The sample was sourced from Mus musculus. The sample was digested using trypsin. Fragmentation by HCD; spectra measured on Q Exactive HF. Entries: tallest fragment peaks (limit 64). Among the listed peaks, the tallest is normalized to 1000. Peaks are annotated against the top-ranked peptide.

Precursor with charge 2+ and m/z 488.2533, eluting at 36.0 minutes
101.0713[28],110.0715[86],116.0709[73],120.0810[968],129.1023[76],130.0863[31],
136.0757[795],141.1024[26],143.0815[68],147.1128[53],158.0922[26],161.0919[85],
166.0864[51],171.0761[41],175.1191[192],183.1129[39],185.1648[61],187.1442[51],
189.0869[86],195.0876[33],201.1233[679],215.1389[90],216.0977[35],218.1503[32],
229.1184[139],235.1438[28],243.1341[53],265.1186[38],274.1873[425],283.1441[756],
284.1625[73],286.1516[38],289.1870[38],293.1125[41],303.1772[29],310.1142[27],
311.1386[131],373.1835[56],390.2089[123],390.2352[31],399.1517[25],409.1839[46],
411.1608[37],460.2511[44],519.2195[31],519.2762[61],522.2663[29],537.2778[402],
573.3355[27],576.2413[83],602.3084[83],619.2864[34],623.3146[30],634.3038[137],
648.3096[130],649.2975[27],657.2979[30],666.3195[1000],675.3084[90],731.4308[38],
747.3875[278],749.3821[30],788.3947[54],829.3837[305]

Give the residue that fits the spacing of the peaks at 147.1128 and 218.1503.
The gap comes to 71.0375. The residue that fits is alanine (A), residue mass 71.0371.

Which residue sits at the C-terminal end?
The residue is lysine (K).

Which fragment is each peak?
y1 +K (147.1128) | y2 +A (218.1503) | y3 +A (289.1870) | y4 +T (390.2352) | y5 +E (519.2762) | y6 +D (634.3038) | y7 +L (747.3875) | b2 +DI (229.1184) | y1-H2O (129.1023) | y1-NH3 (130.0863) | a2 (201.1233)

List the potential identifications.
DILDETAAK
ID confidence: 99%
Probable second peptide in the scan: FYEFSQR (2+), giving y1 (175.1191) | y2 (303.1772) | b2 (311.1386) | y3 (390.2089) | y4 (537.2778) | y5 (666.3195) | y6 (829.3837)